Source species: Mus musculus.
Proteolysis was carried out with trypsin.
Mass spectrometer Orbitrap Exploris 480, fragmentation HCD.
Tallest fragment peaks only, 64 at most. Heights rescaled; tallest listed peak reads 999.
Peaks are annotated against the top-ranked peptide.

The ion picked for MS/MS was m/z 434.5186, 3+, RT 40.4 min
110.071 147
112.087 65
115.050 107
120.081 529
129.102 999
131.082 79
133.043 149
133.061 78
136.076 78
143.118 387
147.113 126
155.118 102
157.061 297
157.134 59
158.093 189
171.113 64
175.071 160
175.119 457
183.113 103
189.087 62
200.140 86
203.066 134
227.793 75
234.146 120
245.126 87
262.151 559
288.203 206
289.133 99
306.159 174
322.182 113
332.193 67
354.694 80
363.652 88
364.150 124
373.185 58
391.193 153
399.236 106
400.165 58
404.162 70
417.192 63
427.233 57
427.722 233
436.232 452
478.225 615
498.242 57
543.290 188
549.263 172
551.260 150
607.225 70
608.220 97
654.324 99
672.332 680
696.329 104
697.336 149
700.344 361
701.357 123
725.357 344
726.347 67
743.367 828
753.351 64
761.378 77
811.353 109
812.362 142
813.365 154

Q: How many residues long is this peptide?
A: Residue count: 11.

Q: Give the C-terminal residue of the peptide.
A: R (arginine).

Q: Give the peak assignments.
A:
175.119 → y1 +R
262.151 → y2 +S
391.193 → y3 +E
478.225 → y4 +S
549.263 → y5 +A
696.329 → y6 +F
811.353 → y7 +D
203.066 → b2 +SD
158.093 → y1-17
245.126 → y2-17
373.185 → y3-18
175.071 → a2
404.162 → internal-DC(cam)K
112.087 → imm(R-17)
120.081 → imm(F)
133.043 → imm(C(cam))

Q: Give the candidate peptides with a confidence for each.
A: SDC(cam)KDFASESR
Confidence: firm
Other candidates: none

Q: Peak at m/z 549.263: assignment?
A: Peak m/z 549.263 -> y5: the last 5 residues (ASESR), charge 1+.

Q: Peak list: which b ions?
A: b2.